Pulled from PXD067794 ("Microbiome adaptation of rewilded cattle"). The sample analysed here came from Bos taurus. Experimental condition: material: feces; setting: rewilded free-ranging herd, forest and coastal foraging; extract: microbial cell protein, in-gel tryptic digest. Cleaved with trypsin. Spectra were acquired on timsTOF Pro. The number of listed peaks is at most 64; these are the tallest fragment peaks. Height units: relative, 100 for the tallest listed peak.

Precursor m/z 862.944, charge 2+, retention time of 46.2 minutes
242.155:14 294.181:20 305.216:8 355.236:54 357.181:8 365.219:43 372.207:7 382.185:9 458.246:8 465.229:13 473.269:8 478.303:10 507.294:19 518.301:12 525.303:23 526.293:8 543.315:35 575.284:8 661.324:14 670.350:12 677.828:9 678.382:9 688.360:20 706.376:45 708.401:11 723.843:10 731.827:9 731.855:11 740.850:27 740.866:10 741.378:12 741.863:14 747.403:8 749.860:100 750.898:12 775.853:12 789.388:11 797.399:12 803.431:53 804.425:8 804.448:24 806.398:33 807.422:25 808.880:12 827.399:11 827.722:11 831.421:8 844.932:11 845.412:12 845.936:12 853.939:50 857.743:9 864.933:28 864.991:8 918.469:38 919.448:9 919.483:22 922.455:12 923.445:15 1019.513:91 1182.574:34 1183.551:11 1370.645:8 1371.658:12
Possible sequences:
  ILQSTYTDPNNLAFK - very high
Modified residues: none
Calculated monoisotopic mass: 1723.8781 Da
Bond coverage: 11 of 14
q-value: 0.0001
Organism: Bos taurus
Observed mass: 1723.873 Da
Order not fixed by the main ion series: S4-T5, F14-K15
Peaks accounted for: 294.181: y2, 365.219: y3, 478.303: y4, 803.431: y7, 918.469: y8, 1182.574: y10, 1370.645: y12, 749.860: y13^2, 806.398: y14^2, 355.236: b3, 543.315: b5, 706.376: b6, 807.422: b7, 922.455: b8, 1019.513: b9, 740.850: y13-H2O^2, 797.399: y14-H2O^2, 525.303: b5-H2O, 526.293: b5-NH3, 688.360: b6-H2O, 678.382: a6, 853.939: p-H2O^2, 1371.658: y12+i